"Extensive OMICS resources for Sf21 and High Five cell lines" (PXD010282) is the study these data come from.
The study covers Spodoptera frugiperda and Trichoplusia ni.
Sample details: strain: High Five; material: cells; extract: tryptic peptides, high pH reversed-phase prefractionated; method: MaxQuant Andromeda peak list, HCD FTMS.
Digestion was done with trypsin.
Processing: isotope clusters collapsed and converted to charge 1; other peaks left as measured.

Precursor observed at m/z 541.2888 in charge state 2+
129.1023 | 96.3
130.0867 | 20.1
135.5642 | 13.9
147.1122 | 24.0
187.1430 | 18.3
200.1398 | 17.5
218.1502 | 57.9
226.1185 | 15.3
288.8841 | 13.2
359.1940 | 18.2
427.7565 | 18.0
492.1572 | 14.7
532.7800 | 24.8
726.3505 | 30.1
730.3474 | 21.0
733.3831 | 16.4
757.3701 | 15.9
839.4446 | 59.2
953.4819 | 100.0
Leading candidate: KNIETFMAK (confident)
Mods: none | Molecular formula: C48H80N12O14S | Cleavages seen: 6 of 8 | Protein: Ribosomal RNA-processing protein 7 homolog A (LOC113497865, A0A7E5VZ95) | Protein positions: 155-163 | Neutral mass: 1080.563 Da | Order not fixed by the main ion series: E4-F6
What each peak is:
- y1-H2O, 129.1023
- y1-NH3, 130.0867
- y1, 147.1122
- y2-H2O, 200.1398
- y2, 218.1502
- b2-NH3, 226.1185
- precursor-NH3++, 532.7800
- y6, 726.3505
- b6, 733.3831
- y7, 839.4446
- y8, 953.4819